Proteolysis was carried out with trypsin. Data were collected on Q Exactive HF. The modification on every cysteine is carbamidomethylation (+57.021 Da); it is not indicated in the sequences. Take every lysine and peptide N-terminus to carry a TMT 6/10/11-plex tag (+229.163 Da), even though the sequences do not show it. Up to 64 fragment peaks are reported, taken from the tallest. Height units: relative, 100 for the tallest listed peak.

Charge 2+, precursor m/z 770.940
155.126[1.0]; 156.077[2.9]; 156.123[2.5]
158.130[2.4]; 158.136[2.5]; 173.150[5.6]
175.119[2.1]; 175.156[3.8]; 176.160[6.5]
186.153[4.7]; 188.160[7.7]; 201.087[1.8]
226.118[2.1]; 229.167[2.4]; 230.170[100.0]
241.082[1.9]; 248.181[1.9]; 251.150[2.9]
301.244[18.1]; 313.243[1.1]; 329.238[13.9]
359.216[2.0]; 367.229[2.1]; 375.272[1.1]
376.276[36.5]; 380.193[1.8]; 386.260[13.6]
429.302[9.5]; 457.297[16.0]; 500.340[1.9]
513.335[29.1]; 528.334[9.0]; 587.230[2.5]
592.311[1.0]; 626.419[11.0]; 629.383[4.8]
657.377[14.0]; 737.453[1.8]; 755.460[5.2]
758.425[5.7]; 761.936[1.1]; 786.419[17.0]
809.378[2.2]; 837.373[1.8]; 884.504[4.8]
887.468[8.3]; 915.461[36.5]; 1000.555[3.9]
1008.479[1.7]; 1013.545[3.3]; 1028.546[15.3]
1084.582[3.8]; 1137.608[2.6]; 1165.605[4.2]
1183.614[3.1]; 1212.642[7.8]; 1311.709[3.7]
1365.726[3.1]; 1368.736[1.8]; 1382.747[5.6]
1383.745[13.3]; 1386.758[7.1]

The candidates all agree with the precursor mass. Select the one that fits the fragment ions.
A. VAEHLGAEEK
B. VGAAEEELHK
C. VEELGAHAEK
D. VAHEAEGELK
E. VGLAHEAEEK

B fits best. The b and y ion matches total 4 for A, 17 for B, 4 for C, 4 for D and 5 for E.

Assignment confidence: confident, 99%
Labelled peaks: int(AE) 201.087 | cleaved tag 230.170 | int(LH) 251.150 | a1 301.244 | b1 329.238 | y1 376.276 | int(ELH) 380.193 | b2 386.260 | a3 429.302 | b3 457.297 | a4 500.340 | y2 513.335 | b4 528.334 | y3 626.419 | a5 629.383 | b5 657.377 | y4-18 737.453 | y4 755.460 | a6 758.425 | prec-18^2 761.936 | b6 786.419 | y5 884.504 | a7 887.468 | b7 915.461 | a8 1000.555 | y6 1013.545 | b8 1028.546 | y7 1084.582 | y8-18 1137.608 | b9 1165.605 | y9 1212.642